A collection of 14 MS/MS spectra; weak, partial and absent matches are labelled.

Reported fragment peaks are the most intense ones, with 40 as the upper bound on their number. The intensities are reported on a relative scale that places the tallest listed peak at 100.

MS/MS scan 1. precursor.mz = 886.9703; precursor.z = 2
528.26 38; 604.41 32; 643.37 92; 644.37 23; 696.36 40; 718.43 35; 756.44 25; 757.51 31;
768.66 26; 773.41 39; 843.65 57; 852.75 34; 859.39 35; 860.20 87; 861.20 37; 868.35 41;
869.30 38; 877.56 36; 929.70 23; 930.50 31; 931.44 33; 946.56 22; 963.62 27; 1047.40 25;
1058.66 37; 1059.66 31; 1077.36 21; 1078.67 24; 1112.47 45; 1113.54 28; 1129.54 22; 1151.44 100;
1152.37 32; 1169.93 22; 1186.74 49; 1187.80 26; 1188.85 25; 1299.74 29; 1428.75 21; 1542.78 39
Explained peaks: y5 = 604.41 | y14-18^2 = 756.44 | y9 = 1058.66 | y9 iso1 = 1059.66 | y10 = 1129.54 | y11 = 1186.74 | y11 iso1 = 1187.80 | y12 = 1299.74 | y13 or b12 = 1428.75
Candidates: {"(+57.02)-WTELGALDILQMLGR": 0.30, "WTE(+57.02)LGALDILQMLGR": 0.05, "anything else": 0.65}
The doubt is over which residue is modified.

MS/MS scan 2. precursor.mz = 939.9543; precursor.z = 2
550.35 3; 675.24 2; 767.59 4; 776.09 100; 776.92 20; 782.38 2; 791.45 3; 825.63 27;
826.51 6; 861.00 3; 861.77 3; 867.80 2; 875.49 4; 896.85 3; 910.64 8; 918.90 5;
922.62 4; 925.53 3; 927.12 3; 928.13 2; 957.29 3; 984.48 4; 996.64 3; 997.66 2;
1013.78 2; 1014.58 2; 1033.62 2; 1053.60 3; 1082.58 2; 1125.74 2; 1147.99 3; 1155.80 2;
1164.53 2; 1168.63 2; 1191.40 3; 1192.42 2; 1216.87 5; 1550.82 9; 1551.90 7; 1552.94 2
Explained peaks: y4 = 550.35 | y13^2 = 776.09 | y6 = 791.45 | y14^2 = 825.63 | y13 = 1550.82 | y13 iso1 = 1551.90
Candidates: {"(+43.01)-WVPFDGDDIQLEFVR": 0.40, "anything else": 0.60}

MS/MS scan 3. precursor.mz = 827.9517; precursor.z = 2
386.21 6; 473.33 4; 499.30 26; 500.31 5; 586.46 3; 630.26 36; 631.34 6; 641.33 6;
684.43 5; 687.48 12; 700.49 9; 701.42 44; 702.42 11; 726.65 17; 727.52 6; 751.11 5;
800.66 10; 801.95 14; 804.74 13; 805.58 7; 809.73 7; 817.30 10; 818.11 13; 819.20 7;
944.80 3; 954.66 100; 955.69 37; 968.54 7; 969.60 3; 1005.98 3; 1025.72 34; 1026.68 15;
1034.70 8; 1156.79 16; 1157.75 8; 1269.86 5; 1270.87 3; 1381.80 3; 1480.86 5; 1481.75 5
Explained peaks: b3 = 386.21 | y4 = 473.33 | b4 = 499.30 | b4 iso1 = 500.31 | y5 = 586.46 | b5 = 630.26 | b5 iso1 = 631.34 | b6-17 = 684.43 | y6 = 687.48 | b6 = 701.42 | b6 iso1 = 702.42 | y7 = 800.66 | y9 = 954.66 | y9 iso1 = 955.69 | b9 = 968.54 | b9 iso1 = 969.60 | y10 = 1025.72 | y10 iso1 = 1026.68 | y11 = 1156.79 | y11 iso1 = 1157.75 | y12 = 1269.86 | y12 iso1 = 1270.87 | b13 = 1381.80 | b14 = 1480.86 | b14 iso1 = 1481.75
Candidates: {"(+43.01)-DLNLMAPGLTIQAVR": 0.90}
Explained intensity: 76%; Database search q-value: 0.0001; From protein: Erlin-1 (ERLIN1, O75477); Stretches of unproven order: D1-N3, P7-G8, Q12-A13

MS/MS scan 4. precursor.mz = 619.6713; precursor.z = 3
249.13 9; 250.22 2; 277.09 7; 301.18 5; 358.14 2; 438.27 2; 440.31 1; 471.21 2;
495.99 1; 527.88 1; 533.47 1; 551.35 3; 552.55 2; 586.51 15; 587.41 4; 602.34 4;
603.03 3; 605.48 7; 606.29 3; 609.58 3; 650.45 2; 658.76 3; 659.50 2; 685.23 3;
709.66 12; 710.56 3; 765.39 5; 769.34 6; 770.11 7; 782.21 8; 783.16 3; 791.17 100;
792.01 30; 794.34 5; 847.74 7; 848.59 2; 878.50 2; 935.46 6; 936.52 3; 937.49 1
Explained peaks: nothing assigned
Candidates: unidentified

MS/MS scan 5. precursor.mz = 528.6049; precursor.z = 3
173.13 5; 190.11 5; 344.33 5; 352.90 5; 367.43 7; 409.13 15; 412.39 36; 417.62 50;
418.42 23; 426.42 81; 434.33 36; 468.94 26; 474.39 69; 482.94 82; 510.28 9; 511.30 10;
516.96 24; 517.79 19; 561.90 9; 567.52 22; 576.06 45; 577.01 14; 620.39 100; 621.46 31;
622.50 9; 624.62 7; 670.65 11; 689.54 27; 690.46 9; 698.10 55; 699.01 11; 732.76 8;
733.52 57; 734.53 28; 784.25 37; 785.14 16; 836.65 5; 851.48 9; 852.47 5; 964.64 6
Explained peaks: nothing assigned
Candidates: not identified

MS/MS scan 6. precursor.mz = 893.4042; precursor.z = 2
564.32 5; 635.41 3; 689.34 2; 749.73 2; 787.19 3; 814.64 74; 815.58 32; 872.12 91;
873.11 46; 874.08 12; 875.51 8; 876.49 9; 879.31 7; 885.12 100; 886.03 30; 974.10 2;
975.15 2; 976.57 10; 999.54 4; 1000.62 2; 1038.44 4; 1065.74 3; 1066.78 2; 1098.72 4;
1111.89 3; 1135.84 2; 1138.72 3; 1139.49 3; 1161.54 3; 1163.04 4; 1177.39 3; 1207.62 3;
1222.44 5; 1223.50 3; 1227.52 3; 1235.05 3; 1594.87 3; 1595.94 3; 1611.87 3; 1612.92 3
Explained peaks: y4 = 564.32 | y5 = 635.41 | y13^2 = 814.64 | a8 = 976.57 | y8 = 999.54 | y8 iso1 = 1000.62 | y9 = 1098.72 | b10 = 1222.44 | b10 iso1 = 1223.50 | y10 = 1227.52 | b13-17 = 1594.87 | b13-17 iso1 = 1595.94 | b13 = 1611.87 | b13 iso1 = 1612.92
Candidates: {"(+43.01)-DMIREVC(+57.02)GFAPYER": 0.85, "anything else": 0.15}
Explained intensity: 25%; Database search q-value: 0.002; From protein: Large ribosomal subunit protein eL36 (RPL36, Q9Y3U8); Stretches of unproven order: M2-R4, C7-F9, P11-E13

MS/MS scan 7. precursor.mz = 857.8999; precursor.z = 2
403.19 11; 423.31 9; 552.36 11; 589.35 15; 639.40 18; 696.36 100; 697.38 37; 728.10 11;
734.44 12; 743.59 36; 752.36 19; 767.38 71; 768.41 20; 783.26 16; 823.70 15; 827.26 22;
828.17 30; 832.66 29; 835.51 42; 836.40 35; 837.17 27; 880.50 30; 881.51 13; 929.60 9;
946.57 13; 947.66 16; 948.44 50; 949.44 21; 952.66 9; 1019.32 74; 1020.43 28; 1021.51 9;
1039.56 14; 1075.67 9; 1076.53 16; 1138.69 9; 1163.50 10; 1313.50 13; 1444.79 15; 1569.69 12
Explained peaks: y3 = 423.31 | y4 = 552.36 | y5 = 639.40 | y6 = 696.36 | y6 iso1 = 697.38 | y13-18^2 = 734.44 | y13^2 = 743.59 | y7 = 767.38 | y7 iso1 = 768.41 | b6 = 835.51 | y8 = 880.50 | y8 iso1 = 881.51 | b7 = 948.44 | b7 iso1 = 949.44 | b8 = 1019.32 | b8 iso1 = 1020.43 | b9 = 1076.53 | b10 = 1163.50
Candidates: {"(+43.01)-WTC(+57.02)C(+57.02)ALLAGSEYLK": 0.90}
Explained intensity: 63%; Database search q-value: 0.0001; Stretches of unproven order: T2-L6, Y12-K14

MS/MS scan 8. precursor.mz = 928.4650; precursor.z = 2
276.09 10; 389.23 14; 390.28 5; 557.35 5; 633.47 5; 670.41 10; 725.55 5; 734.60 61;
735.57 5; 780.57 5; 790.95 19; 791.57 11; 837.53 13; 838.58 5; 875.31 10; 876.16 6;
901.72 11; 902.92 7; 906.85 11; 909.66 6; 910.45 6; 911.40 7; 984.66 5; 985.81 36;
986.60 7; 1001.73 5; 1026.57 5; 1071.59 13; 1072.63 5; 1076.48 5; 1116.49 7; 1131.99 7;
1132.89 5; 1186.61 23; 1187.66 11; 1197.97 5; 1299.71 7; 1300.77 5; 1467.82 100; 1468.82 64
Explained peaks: b2 = 276.09 | b3 = 389.23 | b5 = 557.35 | y5 = 633.47 | b6 = 670.41 | y13-18^2 = 725.55 | y13^2 = 734.60 | y6 = 780.57 | y14^2 = 790.95 | y7 = 837.53 | y7 iso1 = 838.58 | y8 = 984.66 | y9 = 1071.59 | y9 iso1 = 1072.63 | b10 = 1076.48 | y10 = 1186.61 | y10 iso1 = 1187.66 | y11 = 1299.71 | y11 iso1 = 1300.77 | y13 = 1467.82 | y13 iso1 = 1468.82
Candidates: {"(+57.02)-AFIPAIDSFGFETDLR": 0.70, "anything else": 0.30}

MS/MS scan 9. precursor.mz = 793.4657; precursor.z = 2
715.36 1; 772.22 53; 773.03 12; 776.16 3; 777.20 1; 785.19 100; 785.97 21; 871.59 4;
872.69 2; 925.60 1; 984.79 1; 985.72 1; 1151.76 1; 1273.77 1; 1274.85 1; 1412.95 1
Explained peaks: y7 = 871.59 | y7 iso1 = 872.69 | b7 = 925.60 | b9 = 1151.76
Candidates: {"(+43.01)-LREC(+57.02)LPLIIFLR": 0.35, "anything else": 0.65}

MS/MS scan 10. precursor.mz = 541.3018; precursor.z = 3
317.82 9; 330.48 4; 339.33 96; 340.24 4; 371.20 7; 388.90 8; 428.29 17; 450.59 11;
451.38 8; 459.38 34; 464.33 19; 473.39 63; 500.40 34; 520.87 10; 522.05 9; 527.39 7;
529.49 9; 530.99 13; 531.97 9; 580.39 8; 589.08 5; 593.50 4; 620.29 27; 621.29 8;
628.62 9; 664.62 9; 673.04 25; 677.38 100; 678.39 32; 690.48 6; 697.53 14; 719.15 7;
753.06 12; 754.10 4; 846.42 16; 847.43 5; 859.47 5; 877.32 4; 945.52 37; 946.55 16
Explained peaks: y5^2 = 339.33 | y6^2 = 388.90 | b9^2 = 473.39 | b5 = 529.49 | y4 = 580.39 | y5 = 677.38 | y5 iso1 = 678.39 | b8 = 846.42 | b8 iso1 = 847.43 | b9 = 945.52 | b9 iso1 = 946.55
Candidates: {"SKITVTSEVPFSK(+43.01)R": 0.40, "anything else": 0.60}

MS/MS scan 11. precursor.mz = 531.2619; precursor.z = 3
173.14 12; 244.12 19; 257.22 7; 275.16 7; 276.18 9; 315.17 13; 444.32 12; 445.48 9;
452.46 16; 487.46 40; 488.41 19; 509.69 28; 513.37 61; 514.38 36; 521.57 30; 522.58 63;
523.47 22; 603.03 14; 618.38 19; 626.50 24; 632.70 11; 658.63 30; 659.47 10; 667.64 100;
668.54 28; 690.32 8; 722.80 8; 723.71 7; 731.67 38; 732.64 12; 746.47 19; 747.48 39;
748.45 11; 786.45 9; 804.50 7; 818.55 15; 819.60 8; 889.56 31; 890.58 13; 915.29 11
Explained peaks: b2 = 244.12 | y2 = 276.18 | b8^2 = 487.46 | b11^2 = 658.63 | y12^2 = 731.67 | y6 = 747.48 | y6 iso1 = 748.45
Candidates: {"(+43.01)-SLDEEDLKITEEK": 0.65, "SLDEEDLK(+43.01)ITEEK": 0.05, "anything else": 0.30}
The doubt is over which residue is modified.

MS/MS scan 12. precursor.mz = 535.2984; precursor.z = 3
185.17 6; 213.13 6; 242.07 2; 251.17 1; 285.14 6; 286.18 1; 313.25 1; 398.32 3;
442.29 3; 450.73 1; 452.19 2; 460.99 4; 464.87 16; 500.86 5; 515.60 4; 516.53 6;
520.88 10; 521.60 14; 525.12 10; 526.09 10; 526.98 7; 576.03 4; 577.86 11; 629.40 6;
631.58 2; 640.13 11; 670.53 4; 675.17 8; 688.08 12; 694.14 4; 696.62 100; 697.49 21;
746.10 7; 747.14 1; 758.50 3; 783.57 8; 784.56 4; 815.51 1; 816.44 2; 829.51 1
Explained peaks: a2 = 185.17 | b2 = 213.13 | y4-17 = 442.29 | y11^3 = 464.87 | y9^2 = 576.03 | y10^2 = 640.13 | y11^2 = 696.62 | y12^2 = 746.10
Candidates: {"LVIQDKNK(+43.01)YNTPK": 0.20, "LVIQDK(+43.01)NKYNTPK": 0.15, "anything else": 0.65}
The doubt is over which residue is modified.

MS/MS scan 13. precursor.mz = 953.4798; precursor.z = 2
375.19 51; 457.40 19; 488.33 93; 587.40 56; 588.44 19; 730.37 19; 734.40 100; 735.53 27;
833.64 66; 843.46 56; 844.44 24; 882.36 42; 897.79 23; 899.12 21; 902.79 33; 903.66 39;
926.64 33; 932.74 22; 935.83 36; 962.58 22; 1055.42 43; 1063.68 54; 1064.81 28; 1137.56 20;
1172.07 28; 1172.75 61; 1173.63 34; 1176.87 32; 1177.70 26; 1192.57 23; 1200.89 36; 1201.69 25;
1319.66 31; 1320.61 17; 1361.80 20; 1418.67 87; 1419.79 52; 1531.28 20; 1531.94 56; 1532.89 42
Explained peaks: y3 = 375.19 | y4 = 488.33 | y5 = 587.40 | y5 iso1 = 588.44 | b6 = 730.37 | y6 = 734.40 | y6 iso1 = 735.53 | y7 = 833.64 | b7 = 843.46 | b7 iso1 = 844.44 | y8 = 962.58 | b9-18 = 1055.42 | y9 = 1063.68 | y9 iso1 = 1064.81 | b10 = 1172.75 | b10 iso1 = 1173.63 | y10 = 1176.87 | y10 iso1 = 1177.70 | b11 = 1319.66 | b11 iso1 = 1320.61 | b12 = 1418.67 | b12 iso1 = 1419.79 | b13 = 1531.94 | b13 iso1 = 1532.89
Candidates: {"(+43.01)-TEAEQQITEVFVLAER": 0.85, "anything else": 0.15}
Explained intensity: 71%; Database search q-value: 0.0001; From protein: Proliferation marker protein Ki-67 (MKI67, P46013); Stretches of unproven order: T1-Q6, A14-R16

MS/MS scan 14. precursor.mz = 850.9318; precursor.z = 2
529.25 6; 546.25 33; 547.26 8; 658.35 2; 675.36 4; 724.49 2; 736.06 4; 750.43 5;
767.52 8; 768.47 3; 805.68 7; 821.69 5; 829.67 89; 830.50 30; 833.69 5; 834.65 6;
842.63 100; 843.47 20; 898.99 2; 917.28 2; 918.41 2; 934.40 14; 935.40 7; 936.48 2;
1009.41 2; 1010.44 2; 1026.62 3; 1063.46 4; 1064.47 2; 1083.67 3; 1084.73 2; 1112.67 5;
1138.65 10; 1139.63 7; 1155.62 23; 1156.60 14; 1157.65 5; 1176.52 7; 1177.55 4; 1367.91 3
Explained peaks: y4-17 = 529.25 | y4 = 546.25 | y4 iso1 = 547.26 | y5 = 675.36 | b6-17 = 750.43 | b6 = 767.52 | b6 iso1 = 768.47 | y7-17 = 917.28 | y7 = 934.40 | y7 iso1 = 935.40 | b8 = 1026.62 | y8 = 1063.46 | y8 iso1 = 1064.47 | b9-17 = 1138.65 | b9-17 iso1 = 1139.63 | b9 = 1155.62 | b9 iso1 = 1156.60 | y9 = 1176.52 | y9 iso1 = 1177.55
Candidates: {"(+43.01)-IVLRLEC(+57.02)VEPNC(+57.02)R": 0.35, "anything else": 0.65}

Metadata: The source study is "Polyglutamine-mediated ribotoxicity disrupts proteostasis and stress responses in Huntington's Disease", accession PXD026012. Organisms in this study: Homo sapiens and Mus musculus. The study asks how polyglutamine-expanded huntingtin disrupts translation, leading to ribosome pausing, collisions and eIF5A depletion in Huntington's disease models. Proteomics was done on isolated polysomes, including RNase-digested polysomes, and on detergent-resistant aggregate fractions from HD mouse brain and cultured cells. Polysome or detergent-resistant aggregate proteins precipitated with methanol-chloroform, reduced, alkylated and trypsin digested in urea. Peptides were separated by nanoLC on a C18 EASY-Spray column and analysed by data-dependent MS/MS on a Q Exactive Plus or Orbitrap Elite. Proteins were proteolysed with trypsin. Fragment m/z values are accurate only to about 0.5.